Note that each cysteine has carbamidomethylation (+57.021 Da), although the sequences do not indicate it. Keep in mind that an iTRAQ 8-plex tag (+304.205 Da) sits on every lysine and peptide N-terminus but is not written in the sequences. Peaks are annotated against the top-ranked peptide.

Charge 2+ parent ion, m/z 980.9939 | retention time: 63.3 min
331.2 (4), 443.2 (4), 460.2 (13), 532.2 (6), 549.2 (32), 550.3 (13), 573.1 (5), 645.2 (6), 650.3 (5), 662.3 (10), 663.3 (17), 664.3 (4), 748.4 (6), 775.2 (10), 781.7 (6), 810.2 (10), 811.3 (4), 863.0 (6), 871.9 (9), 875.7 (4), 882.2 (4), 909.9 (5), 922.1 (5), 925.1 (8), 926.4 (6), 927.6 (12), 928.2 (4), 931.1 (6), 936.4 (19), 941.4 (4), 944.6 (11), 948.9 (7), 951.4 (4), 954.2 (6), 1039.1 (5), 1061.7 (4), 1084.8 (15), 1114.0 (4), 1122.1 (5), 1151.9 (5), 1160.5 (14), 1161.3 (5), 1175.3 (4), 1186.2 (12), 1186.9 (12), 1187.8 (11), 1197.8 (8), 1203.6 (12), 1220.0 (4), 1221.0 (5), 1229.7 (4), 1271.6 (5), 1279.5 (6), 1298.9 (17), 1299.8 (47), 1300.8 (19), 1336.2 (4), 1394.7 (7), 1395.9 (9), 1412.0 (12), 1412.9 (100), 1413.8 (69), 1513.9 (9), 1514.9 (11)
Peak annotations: y(5) 549.2, y(6) 662.3, y(7) 775.2, b(4) 663.3, b(5) 810.2, b(9) 1299.8, b(10) 1412.9, b(11) 1513.9, b(10)-NH3 1395.9, a(9) 1271.6, b(4) iso1 664.3, b(5) iso1 811.3, b(9) iso1 1300.8, b(10) iso1 1413.8
Proposed sequence: SGTIFDNFLITNDEA
Confidence: 0.99
Modified residues: only the fixed ones
Formula: C80[13C]7H133N20[15N]O30
Mass error: +0.0 ppm
Intensity explained: 48%
Bonds covered: 6 of 14
Source protein: Calreticulin (Calr, P18418)
Residues: 323-337
Measured neutral mass: 1959.973 Da
Specificity: one end was not made by the enzyme

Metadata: Organism: Rattus rattus. The sample: material: INS-1E insulinoma cells; strain: INS-1E. The digestion used trypsin. Precursors were fragmented using CID; instrument: LTQ Orbitrap Velos. Fragments were measured at unit resolution, so match them within 0.5 m/z.